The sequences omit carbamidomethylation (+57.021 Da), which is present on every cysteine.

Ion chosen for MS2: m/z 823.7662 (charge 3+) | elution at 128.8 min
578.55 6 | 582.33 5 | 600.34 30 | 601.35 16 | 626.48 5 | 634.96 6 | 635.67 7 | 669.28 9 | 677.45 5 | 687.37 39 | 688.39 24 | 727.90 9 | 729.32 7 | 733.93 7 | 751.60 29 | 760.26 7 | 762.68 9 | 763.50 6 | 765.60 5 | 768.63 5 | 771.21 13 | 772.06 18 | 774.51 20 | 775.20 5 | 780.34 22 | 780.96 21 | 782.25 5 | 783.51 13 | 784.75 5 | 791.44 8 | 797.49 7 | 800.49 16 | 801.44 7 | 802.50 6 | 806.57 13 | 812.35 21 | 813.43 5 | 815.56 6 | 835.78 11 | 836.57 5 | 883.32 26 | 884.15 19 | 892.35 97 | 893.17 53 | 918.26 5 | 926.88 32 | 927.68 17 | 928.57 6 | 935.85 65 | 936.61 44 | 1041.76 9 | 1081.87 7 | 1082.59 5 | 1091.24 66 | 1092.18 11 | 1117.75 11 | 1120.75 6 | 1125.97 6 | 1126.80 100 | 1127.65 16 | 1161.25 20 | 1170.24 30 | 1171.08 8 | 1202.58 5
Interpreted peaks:
892.35,b18^2
935.85,b19^2
687.37,y8
600.34,y7
800.49,y9
835.78,b17^2
669.28,y8-H2O
801.44,y9 iso1
729.32,b7
582.33,y7-H2O
Leading candidate: VRVTASDPLDTLGSEGALSPGGVASL, probability 90%
Modifications: none
Monoisotopic mass: 2468.2758 Da
Error: +0.4 ppm
Explained intensity: 25%
Cleavages seen: 4 of 25
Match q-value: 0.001

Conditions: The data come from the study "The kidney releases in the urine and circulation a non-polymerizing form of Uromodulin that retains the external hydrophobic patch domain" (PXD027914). Material from Homo sapiens was analysed. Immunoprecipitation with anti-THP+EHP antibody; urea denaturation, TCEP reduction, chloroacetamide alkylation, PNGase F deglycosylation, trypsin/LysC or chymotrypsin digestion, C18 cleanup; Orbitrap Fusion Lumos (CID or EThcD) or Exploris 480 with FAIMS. Conditions of this sample: method: Orbitrap Fusion Lumos, chymotrypsin digest, CID. Proteins were proteolysed with chymotrypsin. The spectra were recorded with CID fragmentation. Fragments were measured at unit resolution, so match them within 0.5 m/z.